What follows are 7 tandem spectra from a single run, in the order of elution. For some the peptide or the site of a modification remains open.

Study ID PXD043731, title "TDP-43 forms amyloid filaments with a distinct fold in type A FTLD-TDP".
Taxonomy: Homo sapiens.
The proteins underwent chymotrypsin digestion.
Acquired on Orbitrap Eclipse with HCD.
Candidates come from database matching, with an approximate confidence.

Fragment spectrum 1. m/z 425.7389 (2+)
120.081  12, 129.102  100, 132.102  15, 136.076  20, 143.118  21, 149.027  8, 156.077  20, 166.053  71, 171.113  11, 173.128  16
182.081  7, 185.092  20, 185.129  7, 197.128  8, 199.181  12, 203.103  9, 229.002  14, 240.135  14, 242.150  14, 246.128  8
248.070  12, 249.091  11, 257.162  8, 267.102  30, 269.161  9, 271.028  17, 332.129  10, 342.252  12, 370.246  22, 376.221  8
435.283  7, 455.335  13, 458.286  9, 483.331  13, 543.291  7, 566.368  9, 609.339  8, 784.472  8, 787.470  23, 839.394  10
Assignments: 166.053 is y1, 267.102 is y2, 257.162 is b3, 370.246 is b4, 483.331 is b5, 203.103 is y2-CH4SO, 249.091 is y2-H2O, 240.135 is b3-NH3, 566.368 is b6-H2O, 342.252 is a4, 455.335 is a5, 242.150 is internal-GAI
Peptide: KGAILTTM(+15.99) - 99%
Modified residues: oxidation on M8; Formula: C36H67N9O12S

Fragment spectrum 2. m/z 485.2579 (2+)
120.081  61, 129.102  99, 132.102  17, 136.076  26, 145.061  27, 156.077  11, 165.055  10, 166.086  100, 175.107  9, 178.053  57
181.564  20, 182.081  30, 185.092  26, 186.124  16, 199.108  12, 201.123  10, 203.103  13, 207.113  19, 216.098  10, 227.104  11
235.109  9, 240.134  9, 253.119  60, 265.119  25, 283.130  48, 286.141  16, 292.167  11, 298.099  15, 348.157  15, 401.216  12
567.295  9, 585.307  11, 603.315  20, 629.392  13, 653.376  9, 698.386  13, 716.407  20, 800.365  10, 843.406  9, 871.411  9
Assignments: 166.086 is y1, 253.119 is y2, 145.061 is b2, 216.098 is b3, 401.216 is b5, 603.315 is b7, 716.407 is b8, 235.109 is y2-H2O, 585.307 is b7-H2O, 698.386 is b8-H2O, 120.081 is immonium F
Peptide: SGAGKTTISF at M+1 - 99%
Modified residues: none; Formula: C42H69N11O15

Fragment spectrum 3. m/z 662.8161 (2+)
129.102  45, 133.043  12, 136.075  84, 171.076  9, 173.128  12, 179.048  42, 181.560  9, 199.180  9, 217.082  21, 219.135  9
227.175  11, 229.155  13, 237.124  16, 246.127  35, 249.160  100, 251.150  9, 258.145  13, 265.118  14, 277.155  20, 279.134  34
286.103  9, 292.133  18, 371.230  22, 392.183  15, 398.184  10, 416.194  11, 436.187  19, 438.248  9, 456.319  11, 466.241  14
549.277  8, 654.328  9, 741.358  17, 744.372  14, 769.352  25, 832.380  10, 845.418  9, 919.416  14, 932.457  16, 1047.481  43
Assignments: 279.134 is y2, 416.194 is y3, 744.372 is y7, 845.418 is y8, 932.457 is y9, 1047.481 is y10, 277.155 is b2, 392.183 is b3, 398.184 is y3-H2O, 249.160 is a2, 251.150 is internal-LH, 136.075 is immonium Y
Peptide: YIDSTGGTLHPY at M+1 - 99%
Modified residues: none; Formula: C60H86N14O20

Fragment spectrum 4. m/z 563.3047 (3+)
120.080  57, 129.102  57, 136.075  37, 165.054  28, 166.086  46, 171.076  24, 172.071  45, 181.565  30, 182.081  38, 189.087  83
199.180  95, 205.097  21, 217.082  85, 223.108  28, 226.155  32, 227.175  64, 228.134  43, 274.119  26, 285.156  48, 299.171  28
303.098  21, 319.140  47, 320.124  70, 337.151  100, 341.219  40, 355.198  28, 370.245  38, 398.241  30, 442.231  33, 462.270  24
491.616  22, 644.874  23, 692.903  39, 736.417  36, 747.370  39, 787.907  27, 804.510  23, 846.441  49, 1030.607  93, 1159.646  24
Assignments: 166.086 is y1, 804.510 is y6, 1030.607 is y8, 1159.646 is y9, 692.903 is y11 2+, 462.270 is y11 3+, 736.417 is y12 2+, 217.082 is b2, 189.087 is a2, 355.198 is internal-PKE, 442.231 is internal-ESPK, 120.080 is immonium F
Peptide: SESPKEPEQLRKLF - 90%
Modified residues: none; Formula: C75H122N20O24

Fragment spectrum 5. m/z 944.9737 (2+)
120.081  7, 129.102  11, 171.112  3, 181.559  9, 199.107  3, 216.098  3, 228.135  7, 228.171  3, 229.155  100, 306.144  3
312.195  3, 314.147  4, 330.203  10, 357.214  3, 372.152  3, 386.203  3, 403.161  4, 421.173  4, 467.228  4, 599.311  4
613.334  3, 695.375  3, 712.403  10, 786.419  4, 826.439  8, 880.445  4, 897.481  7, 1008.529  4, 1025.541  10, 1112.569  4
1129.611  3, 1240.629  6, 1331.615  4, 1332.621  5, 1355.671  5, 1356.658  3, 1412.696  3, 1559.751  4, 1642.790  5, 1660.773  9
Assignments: 229.155 is y2, 330.203 is y3, 228.171 is b2, 357.214 is b3, 599.311 is b6, 712.403 is b7, 826.439 is b8, 897.481 is b9, 1025.541 is b10, 1112.569 is b11, 1240.629 is b12, 1355.671 is b13, 1412.696 is b14, 1559.751 is b15, 1660.773 is b16, 312.195 is y3-H2O, 695.375 is b7-NH3, 880.445 is b9-NH3, 1642.790 is b16-H2O, 171.112 is internal-TP-CO, 199.107 is internal-TP, 216.098 is internal-QS, 228.135 is internal-NI, 306.144 is internal-GFT, 314.147 is internal-NAQ, 372.152 is internal-EGAN, 386.203 is internal-KEGA, 421.173 is internal-N(+0.98)GFT, 120.081 is immonium F
Peptide: VKEGANINAQSQN(+0.98)GFTPL - 98%
Modified residues: deamidation on N13; Formula: C81H129N23O29

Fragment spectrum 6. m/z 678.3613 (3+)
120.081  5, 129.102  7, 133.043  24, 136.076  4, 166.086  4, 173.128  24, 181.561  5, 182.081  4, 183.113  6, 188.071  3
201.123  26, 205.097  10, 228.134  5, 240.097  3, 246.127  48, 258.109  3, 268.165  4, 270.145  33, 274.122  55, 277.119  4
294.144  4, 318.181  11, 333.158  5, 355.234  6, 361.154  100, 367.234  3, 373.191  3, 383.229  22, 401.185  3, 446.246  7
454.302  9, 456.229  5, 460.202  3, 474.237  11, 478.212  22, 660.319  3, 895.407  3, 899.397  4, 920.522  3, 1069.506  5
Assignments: 454.302 is y4, 920.522 is y8, 201.123 is b2, 183.113 is b2-H2O, 173.128 is a2
Peptide: SLEQVQADQISLHEPPKL at M+1 - 60%

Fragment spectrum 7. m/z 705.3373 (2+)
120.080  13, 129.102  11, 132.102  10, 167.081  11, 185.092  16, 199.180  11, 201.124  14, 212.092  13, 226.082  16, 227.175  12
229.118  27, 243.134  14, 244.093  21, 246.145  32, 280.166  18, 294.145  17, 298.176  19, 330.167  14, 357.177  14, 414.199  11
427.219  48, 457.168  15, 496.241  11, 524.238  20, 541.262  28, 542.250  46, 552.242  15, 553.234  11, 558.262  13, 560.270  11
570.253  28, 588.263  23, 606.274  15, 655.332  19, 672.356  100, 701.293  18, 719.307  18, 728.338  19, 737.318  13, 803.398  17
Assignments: 132.102 is y1, 246.145 is y2, 672.356 is y6, 803.398 is y7, 606.274 is b7, 737.318 is b8, 229.118 is y2-NH3, 357.177 is y3-H2O, 655.332 is y6-NH3, 244.093 is b3-H2O, 588.263 is b7-H2O, 719.307 is b8-H2O, 280.166 is internal-PSL-H2O, 298.176 is internal-PSL, 330.167 is internal-SLE, 427.219 is internal-PSLE, 541.262 is internal-PSLEN
Peptide: SSSSGSLMPSLENL at M+1 - 90%
Modified residues: none; Formula: C57H97N15O24S